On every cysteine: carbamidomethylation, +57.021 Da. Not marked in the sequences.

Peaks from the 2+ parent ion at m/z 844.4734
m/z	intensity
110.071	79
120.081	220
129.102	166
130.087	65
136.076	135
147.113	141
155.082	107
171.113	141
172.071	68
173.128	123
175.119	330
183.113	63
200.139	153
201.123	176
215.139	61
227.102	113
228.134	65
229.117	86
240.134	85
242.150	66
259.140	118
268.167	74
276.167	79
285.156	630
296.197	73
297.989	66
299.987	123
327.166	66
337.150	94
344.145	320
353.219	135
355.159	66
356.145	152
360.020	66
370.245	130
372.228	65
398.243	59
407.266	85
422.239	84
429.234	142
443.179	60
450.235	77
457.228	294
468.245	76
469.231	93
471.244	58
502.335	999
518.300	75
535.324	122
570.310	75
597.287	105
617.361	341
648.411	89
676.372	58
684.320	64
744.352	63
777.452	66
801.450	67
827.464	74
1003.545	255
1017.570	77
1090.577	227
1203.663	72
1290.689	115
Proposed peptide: LGNISLSPEELQFLK (90%)
Chemical formula: C77H126N18O24
Error: +7.7 ppm
Cleavages seen: 11 of 14
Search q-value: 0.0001
Protein match: nicotinate phosphoribosyltransferase (nic-6, Q7SI03)
Location: 67-81
Observed mass: 1686.932 Da
Ion assignments: 120.08 imm F | 129.10 y1-H2O | 130.09 y1-NH3 | 147.11 y1 | 171.11 b2 | 285.16 b3 | 356.15 int(PEE) | 370.25 a4 | 398.24 b4 | 407.27 y3 | 443.18 int(SPEE) | 468.25 b5-NH3 | 469.23 int(PEEL) | 518.30 y4-NH3 | 535.32 y4 | 597.29 int(PEELQ) | 648.41 y5 | 744.35 int(PEELQF) | 777.45 y6 | 1003.55 y8 | 1090.58 y9 | 1203.66 y10 | 1290.69 y11

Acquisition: In terms of species, the sample is from Neurospora crassa. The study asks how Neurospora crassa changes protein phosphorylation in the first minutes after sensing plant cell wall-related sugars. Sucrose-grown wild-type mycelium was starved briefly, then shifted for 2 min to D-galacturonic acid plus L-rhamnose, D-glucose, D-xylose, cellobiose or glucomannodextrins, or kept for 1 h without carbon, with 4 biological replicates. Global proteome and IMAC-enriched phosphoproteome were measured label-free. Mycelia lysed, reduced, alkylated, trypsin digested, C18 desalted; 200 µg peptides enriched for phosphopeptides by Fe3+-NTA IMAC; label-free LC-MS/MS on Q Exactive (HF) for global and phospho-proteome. Proteins were cut into peptides with trypsin.